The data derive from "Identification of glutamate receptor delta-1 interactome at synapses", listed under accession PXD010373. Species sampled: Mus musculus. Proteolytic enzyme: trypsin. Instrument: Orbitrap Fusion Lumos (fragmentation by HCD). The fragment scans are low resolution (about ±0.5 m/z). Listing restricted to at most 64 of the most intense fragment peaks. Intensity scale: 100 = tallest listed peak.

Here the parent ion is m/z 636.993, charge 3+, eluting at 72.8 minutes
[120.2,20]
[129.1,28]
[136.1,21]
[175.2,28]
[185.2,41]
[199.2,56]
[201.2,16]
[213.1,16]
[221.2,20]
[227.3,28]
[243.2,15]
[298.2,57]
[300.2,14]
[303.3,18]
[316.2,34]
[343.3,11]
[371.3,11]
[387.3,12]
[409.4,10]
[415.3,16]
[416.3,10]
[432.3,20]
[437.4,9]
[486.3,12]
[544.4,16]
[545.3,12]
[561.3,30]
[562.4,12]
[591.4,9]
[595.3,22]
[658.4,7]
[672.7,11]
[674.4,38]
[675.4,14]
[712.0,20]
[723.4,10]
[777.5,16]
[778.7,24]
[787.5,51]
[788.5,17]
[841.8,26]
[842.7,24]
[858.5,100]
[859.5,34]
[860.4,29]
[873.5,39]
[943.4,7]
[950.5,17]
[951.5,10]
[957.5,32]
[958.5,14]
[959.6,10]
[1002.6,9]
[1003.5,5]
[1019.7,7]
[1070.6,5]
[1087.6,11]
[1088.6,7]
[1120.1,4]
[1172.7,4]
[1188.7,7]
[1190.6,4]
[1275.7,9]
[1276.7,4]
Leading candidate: ILEMFSTHNLQSVFSR, firm, 99%
Monoisotopic mass: 1907.9564 Da
Share of listed intensity explained: 30%
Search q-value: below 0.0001
Organism: Mus musculus
Order not fixed by the main ion series: N9-L10, S12-V13, F14-S15
Peak annotations:
120.2  Imm-F
175.2  y1
199.2  a2
227.3  b2
298.2  y5++
409.4  y3
544.4  y9++
595.3  y5
712.0  y12++
723.4  y6
777.5  y13++
841.8  y14++
950.5  y8
951.5  y8 13C
1070.6  y9-NH3
1087.6  y9
1088.6  y9 13C
1188.7  y10
1275.7  y11
1276.7  y11 13C